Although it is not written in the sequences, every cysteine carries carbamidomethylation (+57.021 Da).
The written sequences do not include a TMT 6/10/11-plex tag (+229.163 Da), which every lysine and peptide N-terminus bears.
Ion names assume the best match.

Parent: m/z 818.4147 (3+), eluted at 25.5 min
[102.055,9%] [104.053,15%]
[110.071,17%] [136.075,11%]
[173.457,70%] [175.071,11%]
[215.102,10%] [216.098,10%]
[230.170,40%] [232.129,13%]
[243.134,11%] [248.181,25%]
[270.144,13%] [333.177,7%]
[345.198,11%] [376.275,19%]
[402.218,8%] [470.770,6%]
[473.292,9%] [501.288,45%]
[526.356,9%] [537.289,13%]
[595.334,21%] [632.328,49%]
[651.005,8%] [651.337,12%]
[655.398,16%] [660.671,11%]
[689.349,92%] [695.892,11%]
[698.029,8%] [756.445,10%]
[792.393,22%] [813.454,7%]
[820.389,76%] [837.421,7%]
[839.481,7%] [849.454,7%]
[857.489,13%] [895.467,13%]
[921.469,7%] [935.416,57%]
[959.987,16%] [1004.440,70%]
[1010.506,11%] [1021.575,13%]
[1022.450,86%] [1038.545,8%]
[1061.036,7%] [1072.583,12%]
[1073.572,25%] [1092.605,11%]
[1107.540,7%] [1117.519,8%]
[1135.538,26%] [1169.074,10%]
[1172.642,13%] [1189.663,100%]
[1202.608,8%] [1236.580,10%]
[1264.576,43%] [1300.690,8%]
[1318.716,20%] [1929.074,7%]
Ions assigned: [(232.13, "y2"), (333.18, "y3"), (1021.58, "y7"), (1092.61, "y8"), (1189.66, "y9"), (595.33, "y9(2+)"), (1318.72, "y10"), (345.20, "b1"), (402.22, "b2"), (501.29, "b3"), (632.33, "b4"), (689.35, "b5"), (820.39, "b6"), (935.42, "b7"), (1022.45, "b8"), (1135.54, "b9"), (1264.58, "b10"), (895.47, "b13(2+)"), (959.99, "b14(2+)"), (1010.51, "b15(2+)"), (1061.04, "b16(2+)"), (215.10, "y2-17"), (1172.64, "y9-17"), (1300.69, "y10-18"), (651.34, "y10-17(2+)"), (1004.44, "b8-18"), (1117.52, "b9-18"), (473.29, "a3"), (792.39, "a6"), (1107.54, "a9"), (1236.58, "a10"), (216.10, "internal TN"), (243.13, "internal IE"), (526.36, "internal PAK"), (655.40, "internal EPAK"), (756.45, "internal PAKET"), (857.49, "internal PAKETT"), (102.06, "immonium E"), (104.05, "immonium M"), (230.17, "intact tag")]
Interpretation: DGVMGMN(deam)SIEPAKETTTNV
Reliability: 99%
Runners-up: -
Precursor error: -0.3 ppm
Share of listed intensity explained: 76%
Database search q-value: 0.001
Protein match: Solute carrier family 2, facilitated glucose transporter member 14 (SLC2A14, Q8TDB8)
Location: 502-520
Organism: Homo sapiens
Order not fixed by the main ion series: N18-V19

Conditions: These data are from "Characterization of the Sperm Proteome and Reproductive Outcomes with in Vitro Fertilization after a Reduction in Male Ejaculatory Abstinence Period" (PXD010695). Species of origin: Homo sapiens. Sample details: material: sperm from semen; clinical group: normal. Proteins were subjected to digestion with trypsin. Acquired on Orbitrap Fusion with HCD.